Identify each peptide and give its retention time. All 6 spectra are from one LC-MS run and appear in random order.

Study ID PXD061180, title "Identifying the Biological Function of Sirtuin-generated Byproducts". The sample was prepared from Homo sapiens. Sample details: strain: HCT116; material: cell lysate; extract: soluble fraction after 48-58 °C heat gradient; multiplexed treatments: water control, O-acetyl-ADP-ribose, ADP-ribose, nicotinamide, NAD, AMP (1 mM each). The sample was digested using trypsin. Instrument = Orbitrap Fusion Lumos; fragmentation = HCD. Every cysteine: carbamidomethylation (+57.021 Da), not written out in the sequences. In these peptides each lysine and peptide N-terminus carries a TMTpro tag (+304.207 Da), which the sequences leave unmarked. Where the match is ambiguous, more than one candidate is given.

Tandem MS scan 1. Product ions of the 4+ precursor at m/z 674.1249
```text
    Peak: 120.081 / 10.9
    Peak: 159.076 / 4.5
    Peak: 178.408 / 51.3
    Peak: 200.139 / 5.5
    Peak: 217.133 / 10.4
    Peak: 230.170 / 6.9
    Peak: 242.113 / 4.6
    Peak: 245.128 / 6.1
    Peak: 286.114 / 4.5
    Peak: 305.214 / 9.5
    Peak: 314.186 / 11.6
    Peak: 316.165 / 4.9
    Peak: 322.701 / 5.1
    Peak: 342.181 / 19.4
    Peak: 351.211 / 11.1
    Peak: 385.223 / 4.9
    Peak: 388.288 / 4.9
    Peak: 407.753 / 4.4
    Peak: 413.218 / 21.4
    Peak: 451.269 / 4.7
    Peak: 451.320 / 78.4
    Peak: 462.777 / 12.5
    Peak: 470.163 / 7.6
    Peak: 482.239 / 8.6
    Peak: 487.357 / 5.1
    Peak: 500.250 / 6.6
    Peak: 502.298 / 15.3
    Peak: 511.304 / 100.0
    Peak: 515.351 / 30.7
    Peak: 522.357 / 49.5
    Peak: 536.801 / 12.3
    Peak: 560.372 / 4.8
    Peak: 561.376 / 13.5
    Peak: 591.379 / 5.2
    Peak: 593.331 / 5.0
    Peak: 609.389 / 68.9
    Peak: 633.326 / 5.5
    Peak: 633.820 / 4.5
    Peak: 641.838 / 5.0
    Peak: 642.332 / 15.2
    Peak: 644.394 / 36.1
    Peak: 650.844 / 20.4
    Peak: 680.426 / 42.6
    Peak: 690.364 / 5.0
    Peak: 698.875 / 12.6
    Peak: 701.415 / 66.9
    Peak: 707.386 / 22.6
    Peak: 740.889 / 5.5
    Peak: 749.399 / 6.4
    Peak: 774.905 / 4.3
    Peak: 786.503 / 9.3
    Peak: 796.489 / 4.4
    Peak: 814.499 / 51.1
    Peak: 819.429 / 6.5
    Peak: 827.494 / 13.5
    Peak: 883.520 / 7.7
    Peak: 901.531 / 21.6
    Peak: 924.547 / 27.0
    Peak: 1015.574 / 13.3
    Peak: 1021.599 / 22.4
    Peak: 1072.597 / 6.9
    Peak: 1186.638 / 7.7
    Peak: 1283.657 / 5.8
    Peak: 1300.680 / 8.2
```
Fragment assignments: 451.320 (y1+ +K) | 522.357 (y2+ +A) | 609.389 (y3+ +S) | 680.426 (y4+ +A) | 827.494 (y5+ +F) | 924.547 (y6+ +P) | 462.777 (y6++) | 1021.599 (y7+ +P) | 511.304 (y7++) | 515.351 (b2+ +PL) | 644.394 (b3+ +E) | 701.415 (b4+ +G) | 814.499 (b5+ +L) | 901.531 (b6+ +S) | 1015.574 (b7+ +N) | 1072.597 (b8+ +G) | 1186.638 (b9+ +N) | 1300.680 (b10+ +N) | 591.379 (y3-H2O+) | 502.298 (y7-H2O++) | 796.489 (b5-H2O+) | 883.520 (b6-H2O+) | 1283.657 (b10-NH3+) | 487.357 (a2+) | 786.503 (a5+) | 159.076 (internal-SA) | 217.133 (internal-PF-CO) | 245.128 (internal-PF) | 286.114 (internal-NGN) | 316.165 (internal-PFA) | 342.181 (internal-PPF) | 413.218 (internal-APPF) | 500.250 (internal-PPFAS) | 120.081 (imm(F)) | 305.214 (intact tag)
Putative peptide: PLEGLSNGNNITSAPPFASAK
Estimated confidence: 0.99
Other possibilities: nothing close
Elution time: 75.2 minutes

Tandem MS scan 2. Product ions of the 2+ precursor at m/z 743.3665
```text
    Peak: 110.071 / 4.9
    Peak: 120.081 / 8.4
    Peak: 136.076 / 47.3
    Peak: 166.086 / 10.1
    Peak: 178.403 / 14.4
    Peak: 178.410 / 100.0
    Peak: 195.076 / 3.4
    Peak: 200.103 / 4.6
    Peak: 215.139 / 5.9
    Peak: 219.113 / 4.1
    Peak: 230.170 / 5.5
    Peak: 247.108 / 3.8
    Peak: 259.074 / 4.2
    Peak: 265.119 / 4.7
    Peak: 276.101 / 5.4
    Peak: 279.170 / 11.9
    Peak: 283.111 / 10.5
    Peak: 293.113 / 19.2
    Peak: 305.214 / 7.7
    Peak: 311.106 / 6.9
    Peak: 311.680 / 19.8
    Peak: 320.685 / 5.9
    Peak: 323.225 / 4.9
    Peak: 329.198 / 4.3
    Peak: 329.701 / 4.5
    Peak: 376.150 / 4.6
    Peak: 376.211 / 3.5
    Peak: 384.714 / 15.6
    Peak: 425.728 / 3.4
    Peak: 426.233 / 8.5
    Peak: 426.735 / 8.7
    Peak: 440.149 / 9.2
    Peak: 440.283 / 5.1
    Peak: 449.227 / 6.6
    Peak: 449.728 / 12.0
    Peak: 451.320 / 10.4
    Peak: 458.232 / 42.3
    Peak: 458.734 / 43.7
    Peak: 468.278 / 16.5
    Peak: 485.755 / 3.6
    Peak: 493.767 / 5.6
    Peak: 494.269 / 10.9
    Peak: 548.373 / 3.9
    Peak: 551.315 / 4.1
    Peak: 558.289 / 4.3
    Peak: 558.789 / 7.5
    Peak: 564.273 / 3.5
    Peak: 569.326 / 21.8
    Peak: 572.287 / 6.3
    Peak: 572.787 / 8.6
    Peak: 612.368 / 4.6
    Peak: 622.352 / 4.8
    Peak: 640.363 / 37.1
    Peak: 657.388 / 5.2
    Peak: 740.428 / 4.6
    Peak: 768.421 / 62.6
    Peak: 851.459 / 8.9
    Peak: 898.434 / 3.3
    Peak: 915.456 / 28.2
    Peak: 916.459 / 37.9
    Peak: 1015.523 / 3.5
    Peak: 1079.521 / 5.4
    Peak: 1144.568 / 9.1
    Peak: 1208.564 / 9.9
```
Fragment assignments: 166.086 (y1+ +F) | 279.170 (y2+ +L) | 468.278 (b1+ +Y) | 569.326 (b2+ +T) | 640.363 (b3+ +A) | 768.421 (b4+ +Q) | 915.456 (b5+ +M(+15.99)) | 551.315 (b2-H2O+) | 622.352 (b3-H2O+) | 851.459 (b5-CH4SO+) | 898.434 (b5-NH3+) | 440.283 (a1+) | 612.368 (a3+) | 740.428 (a4+) | 440.149 (internal-M(+15.99)YE) | 120.081 (imm(F)) | 136.076 (imm(Y)) | 305.214 (intact tag)
Putative peptide: YTAQM(+15.99)YELF
Estimated confidence: 0.99
Other possibilities: nothing close
Elution time: 63.8 minutes

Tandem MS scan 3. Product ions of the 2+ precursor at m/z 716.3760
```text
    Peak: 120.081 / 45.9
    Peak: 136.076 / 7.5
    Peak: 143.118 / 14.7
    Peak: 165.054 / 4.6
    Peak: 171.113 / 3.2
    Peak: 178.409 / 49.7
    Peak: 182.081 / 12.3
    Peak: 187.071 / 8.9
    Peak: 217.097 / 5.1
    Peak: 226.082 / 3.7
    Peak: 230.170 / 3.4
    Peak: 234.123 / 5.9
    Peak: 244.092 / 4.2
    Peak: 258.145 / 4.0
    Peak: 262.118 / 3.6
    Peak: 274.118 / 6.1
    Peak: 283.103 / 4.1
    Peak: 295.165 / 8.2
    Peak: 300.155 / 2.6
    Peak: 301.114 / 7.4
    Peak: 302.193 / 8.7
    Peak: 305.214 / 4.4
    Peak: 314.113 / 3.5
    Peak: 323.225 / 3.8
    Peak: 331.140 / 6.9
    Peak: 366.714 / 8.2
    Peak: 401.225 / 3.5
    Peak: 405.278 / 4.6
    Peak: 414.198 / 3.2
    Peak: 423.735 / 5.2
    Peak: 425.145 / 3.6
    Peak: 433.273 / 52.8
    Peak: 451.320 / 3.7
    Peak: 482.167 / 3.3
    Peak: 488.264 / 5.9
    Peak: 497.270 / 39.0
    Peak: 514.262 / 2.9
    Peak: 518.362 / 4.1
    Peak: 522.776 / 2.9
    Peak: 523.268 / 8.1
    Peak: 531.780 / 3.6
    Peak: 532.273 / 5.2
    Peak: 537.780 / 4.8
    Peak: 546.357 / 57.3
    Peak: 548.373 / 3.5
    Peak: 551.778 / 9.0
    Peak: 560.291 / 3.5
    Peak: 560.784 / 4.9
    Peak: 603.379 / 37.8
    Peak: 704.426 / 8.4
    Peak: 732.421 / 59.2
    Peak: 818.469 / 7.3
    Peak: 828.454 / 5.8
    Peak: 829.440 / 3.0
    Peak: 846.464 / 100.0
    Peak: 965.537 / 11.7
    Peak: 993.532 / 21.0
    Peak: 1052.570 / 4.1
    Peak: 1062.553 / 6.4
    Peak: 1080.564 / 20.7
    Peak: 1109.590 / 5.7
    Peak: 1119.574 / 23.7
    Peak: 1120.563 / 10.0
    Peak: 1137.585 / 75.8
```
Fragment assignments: 182.081 (y1+ +Y) | 295.165 (y2+ +I) | 433.273 (b1+ +Q) | 546.357 (b2+ +L) | 603.379 (b3+ +G) | 732.421 (b4+ +E) | 846.464 (b5+ +N) | 993.532 (b6+ +F) | 1080.564 (b7+ +S) | 1137.585 (b8+ +G) | 828.454 (b5-H2O+) | 829.440 (b5-NH3+) | 1062.553 (b7-H2O+) | 1119.574 (b8-H2O+) | 1120.563 (b8-NH3+) | 405.278 (a1+) | 518.362 (a2+) | 704.426 (a4+) | 818.469 (a5+) | 965.537 (a6+) | 1052.570 (a7+) | 1109.590 (a8+) | 143.118 (internal-LG-CO) | 171.113 (internal-LG) | 187.071 (internal-GE) | 226.082 (internal-EN-H2O) | 234.123 (internal-NF-CO) | 244.092 (internal-EN) | 258.145 (internal-SGI) | 262.118 (internal-NF) | 283.103 (internal-GEN-H2O) | 300.155 (internal-LGE) | 301.114 (internal-GEN) | 414.198 (internal-LGEN) | 120.081 (imm(F)) | 136.076 (imm(Y)) | 305.214 (intact tag)
Putative peptide: QLGENFSGIY
Estimated confidence: 0.99
Other possibilities: nothing close
Elution time: 55.8 minutes

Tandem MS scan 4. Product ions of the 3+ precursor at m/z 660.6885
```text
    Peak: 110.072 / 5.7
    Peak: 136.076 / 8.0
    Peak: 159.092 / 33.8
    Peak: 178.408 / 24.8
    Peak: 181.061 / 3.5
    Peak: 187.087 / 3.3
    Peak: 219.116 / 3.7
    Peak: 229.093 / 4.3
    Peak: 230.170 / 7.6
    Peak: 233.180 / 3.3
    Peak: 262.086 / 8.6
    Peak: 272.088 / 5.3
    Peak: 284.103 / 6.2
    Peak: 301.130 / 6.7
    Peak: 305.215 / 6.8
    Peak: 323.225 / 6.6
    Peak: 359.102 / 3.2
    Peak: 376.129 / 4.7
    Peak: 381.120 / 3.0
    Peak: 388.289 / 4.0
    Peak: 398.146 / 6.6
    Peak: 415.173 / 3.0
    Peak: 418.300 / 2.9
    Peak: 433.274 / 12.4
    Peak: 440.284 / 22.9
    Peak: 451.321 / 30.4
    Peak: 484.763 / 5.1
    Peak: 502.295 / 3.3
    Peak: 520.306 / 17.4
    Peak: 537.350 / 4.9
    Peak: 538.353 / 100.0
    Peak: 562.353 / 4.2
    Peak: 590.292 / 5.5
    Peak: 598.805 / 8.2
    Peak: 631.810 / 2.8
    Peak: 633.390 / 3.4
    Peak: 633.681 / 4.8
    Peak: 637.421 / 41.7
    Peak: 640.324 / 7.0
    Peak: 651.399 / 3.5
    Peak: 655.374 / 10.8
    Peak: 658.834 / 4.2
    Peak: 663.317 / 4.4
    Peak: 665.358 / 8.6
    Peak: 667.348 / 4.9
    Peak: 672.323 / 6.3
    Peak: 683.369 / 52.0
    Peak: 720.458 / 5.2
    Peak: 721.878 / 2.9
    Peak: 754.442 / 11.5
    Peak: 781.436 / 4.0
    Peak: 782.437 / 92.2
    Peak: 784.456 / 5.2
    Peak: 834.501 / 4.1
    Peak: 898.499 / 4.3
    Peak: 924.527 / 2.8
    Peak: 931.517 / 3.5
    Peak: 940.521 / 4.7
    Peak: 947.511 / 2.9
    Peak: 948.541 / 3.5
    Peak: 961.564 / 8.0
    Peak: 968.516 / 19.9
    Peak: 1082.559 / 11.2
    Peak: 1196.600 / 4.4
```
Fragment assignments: 451.321 (y1+ +K) | 538.353 (y2+ +S) | 637.421 (y3+ +V) | 784.456 (y4+ +M(+15.99)) | 898.499 (y5+ +N) | 433.274 (b1+ +Q) | 520.306 (b2+ +S) | 683.369 (b3+ +Y) | 782.437 (b4+ +V) | 968.516 (b5+ +W) | 1082.559 (b6+ +N) | 1196.600 (b7+ +N) | 720.458 (y4-CH4SO+) | 834.501 (y5-CH4SO+) | 948.541 (y6-CH4SO+) | 721.878 (y9-H2O++) | 502.295 (b2-H2O+) | 665.358 (b3-H2O+) | 655.374 (a3+) | 754.442 (a4+) | 940.521 (a5+) | 229.093 (internal-NN) | 262.086 (internal-NM(+15.99)) | 301.130 (internal-WN) | 376.129 (internal-NNM(+15.99)) | 415.173 (internal-WNN) | 136.076 (imm(Y)) | 159.092 (imm(W)) | 305.215 (intact tag)
Putative peptide: QSYVWNNM(+15.99)VSK
Estimated confidence: 0.99
Other possibilities: nothing close
Elution time: 29.8 minutes

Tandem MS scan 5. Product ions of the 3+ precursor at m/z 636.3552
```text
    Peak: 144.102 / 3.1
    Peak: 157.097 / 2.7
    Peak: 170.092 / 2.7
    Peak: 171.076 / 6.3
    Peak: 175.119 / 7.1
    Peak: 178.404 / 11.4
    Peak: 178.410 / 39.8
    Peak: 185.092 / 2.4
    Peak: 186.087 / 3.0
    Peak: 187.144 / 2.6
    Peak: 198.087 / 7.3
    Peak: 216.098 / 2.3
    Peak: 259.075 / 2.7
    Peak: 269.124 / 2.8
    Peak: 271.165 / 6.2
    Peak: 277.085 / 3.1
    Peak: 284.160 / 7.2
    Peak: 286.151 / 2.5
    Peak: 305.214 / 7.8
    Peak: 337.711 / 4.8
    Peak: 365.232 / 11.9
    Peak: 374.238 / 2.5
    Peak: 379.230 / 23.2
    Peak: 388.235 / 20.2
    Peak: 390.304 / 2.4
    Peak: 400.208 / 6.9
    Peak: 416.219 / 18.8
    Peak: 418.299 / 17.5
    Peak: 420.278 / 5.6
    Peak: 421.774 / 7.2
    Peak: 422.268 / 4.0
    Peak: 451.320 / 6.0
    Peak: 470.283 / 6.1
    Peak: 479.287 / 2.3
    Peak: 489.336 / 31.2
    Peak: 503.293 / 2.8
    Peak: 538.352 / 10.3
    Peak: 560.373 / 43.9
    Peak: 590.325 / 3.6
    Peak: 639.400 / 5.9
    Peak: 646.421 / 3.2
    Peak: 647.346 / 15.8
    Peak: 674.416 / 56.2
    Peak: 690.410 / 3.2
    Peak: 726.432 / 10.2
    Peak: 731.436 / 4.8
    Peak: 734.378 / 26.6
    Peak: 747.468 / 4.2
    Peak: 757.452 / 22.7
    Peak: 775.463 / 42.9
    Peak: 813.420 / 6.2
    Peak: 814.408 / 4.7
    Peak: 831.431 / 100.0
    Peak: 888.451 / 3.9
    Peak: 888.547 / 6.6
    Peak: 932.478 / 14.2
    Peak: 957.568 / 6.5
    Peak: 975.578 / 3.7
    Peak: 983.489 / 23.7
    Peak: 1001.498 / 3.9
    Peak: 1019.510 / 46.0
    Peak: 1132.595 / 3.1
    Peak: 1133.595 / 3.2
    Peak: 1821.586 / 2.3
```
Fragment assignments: 175.119 (y1+ +R) | 503.293 (y4+ +SLQ) | 590.325 (y5+ +S) | 647.346 (y6+ +G) | 734.378 (y7+ +S) | 831.431 (y8+ +P) | 416.219 (y8++) | 932.478 (y9+ +T) | 1019.510 (y10+ +S) | 1132.595 (y11+ +L) | 418.299 (b1+ +L) | 489.336 (b2+ +A) | 560.373 (b3+ +A) | 674.416 (b4+ +N) | 775.463 (b5+ +T) | 888.547 (b6+ +L) | 975.578 (b7+ +S) | 286.151 (y2-NH3+) | 813.420 (y8-H2O+) | 814.408 (y8-NH3+) | 1001.498 (y10-H2O+) | 757.452 (b5-H2O+) | 957.568 (b7-H2O+) | 390.304 (a1+) | 646.421 (a4+) | 747.468 (a5+) | 157.097 (internal-PS-CO) | 185.092 (internal-PS) | 186.087 (internal-AN) | 198.087 (internal-NT-H2O) | 216.098 (internal-NT) | 305.214 (intact tag) | 1133.595 (y11+ isotope)
Putative peptide: LAANTLSTPSGSSLQR
Estimated confidence: 0.99
Other possibilities: nothing close
Elution time: 30.0 minutes

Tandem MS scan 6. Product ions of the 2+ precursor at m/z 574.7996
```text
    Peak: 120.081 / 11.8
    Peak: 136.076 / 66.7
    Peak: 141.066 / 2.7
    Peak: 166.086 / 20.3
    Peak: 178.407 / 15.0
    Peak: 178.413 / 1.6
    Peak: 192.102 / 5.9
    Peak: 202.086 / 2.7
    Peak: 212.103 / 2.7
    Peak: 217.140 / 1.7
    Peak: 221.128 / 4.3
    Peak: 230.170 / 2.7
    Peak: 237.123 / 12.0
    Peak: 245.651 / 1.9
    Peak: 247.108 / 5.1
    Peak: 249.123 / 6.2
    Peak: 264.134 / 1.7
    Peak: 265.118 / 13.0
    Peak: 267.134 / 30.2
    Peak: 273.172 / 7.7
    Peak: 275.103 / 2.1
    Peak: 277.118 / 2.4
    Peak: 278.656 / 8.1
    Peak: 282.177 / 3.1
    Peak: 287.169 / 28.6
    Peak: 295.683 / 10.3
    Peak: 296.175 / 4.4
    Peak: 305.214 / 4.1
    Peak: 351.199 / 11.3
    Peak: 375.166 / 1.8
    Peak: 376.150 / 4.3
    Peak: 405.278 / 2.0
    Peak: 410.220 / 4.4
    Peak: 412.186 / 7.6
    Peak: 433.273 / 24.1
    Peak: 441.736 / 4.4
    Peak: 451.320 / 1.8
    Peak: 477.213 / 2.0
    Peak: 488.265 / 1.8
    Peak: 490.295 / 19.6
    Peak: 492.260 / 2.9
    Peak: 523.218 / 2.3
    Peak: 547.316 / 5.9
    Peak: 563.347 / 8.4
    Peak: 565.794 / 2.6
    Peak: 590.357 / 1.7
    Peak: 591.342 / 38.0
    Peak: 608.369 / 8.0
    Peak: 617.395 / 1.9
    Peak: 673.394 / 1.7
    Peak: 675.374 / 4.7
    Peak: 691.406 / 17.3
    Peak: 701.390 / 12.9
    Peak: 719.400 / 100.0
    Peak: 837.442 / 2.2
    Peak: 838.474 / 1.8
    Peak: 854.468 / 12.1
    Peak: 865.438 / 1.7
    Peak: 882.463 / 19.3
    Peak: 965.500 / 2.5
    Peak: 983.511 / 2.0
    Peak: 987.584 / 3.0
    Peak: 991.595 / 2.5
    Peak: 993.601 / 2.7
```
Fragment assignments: 166.086 (y1+ +F) | 267.134 (y2+ +T) | 433.273 (b1+ +Q) | 490.295 (b2+ +G) | 591.342 (b3+ +T) | 719.400 (b4+ +Q) | 882.463 (b5+ +Y) | 983.511 (b6+ +T) | 249.123 (y2-H2O+) | 412.186 (y3-H2O+) | 701.390 (b4-H2O+) | 865.438 (b5-NH3+) | 965.500 (b6-H2O+) | 405.278 (a1+) | 563.347 (a3+) | 691.406 (a4+) | 854.468 (a5+) | 565.794 (precursor-H2O++) | 237.123 (internal-YT-CO) | 247.108 (internal-YT-H2O) | 265.118 (internal-YT) | 120.081 (imm(F)) | 136.076 (imm(Y)) | 305.214 (intact tag)
Putative peptide: QGTQYTF
Estimated confidence: 0.99
Other possibilities: nothing close
Elution time: 24.4 minutes